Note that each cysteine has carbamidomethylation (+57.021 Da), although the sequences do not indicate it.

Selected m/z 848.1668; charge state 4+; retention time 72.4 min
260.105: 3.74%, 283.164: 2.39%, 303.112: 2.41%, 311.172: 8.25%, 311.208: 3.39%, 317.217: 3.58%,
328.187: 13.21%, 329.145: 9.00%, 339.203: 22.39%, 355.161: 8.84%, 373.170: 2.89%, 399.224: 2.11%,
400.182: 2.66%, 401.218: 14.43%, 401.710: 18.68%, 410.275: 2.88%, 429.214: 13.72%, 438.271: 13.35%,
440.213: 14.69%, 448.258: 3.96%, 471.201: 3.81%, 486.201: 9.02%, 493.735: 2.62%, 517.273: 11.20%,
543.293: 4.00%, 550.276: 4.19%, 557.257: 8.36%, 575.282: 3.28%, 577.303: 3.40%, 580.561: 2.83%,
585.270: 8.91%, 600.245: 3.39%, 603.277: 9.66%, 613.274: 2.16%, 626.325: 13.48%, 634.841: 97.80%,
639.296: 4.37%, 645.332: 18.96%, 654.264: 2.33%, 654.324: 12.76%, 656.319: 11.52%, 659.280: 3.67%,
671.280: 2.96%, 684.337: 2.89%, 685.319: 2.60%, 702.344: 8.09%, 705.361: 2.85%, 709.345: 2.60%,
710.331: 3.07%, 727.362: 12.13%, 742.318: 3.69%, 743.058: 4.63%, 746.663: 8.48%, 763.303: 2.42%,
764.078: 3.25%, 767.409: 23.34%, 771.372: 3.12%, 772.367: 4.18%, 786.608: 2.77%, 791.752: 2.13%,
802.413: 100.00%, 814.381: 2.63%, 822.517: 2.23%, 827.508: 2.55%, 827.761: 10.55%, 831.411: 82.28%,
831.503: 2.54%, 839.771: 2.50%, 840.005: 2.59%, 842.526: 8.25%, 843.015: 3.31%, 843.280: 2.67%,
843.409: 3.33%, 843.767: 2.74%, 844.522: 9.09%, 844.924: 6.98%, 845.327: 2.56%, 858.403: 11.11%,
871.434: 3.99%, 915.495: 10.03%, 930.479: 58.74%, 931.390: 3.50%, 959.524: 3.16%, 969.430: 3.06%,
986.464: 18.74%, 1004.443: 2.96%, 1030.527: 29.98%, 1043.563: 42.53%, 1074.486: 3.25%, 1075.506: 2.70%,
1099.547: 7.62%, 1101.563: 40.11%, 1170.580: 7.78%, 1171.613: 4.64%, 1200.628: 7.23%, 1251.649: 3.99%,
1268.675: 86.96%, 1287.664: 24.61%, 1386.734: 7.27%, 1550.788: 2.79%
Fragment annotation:
317.217	y3
448.258	y4
577.303	y5
705.361	y6
802.413	y7
401.710	y7 2+
915.495	y8
1030.527	y9
1101.563	y10
1200.628	y11
1287.664	y12
1386.734	y13
328.187	b3
557.257	b5
656.319	b6
727.362	b7
858.403	b8
986.464	b9
1099.547	b10
1170.580	b11
831.411	y15-NH3 2+
639.296	b6-NH3
709.345	b7-H2O
710.331	b7-NH3
969.430	b9-NH3
303.112	int. AAC
311.172	int. PNV
329.145	int. VND
339.203	int. IPQ
355.161	int. PQE
373.170	int. SVAD
399.224	int. VADI
400.182	int. NDVA
440.213	int. PNVE
471.201	int. CPNV
486.201	int. PQEM
585.270	int. PQEMV
603.277	int. PNVEY
702.344	int. PNVEYV
First choice: DLVNDVAMQIAACPNVEYVSVADIPQEMVAK (near certain)
Molecular formula: C146H237N37O49S3
Calculated mass: 3388.6353 Da
Explained intensity: 48%
Backbone bonds with an ion: 19 of 30
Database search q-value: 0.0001
Protein match: Elongation factor Ts (tsf, P74070)
Position in protein: 93-123

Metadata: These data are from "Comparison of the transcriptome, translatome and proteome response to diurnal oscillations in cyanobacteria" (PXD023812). Sample from Synechocystis sp. PCC 6803 substr. GT-I. Sample details: strain: PCC 6803 substrain GT-I; material: cells; medium: BG-11; setting: turbidostat photobioreactor, artificial day-night light regime, 7% CO2. Proteolytic enzyme: trypsin. Fragmentation was carried out by HCD, with Q Exactive HF as the instrument.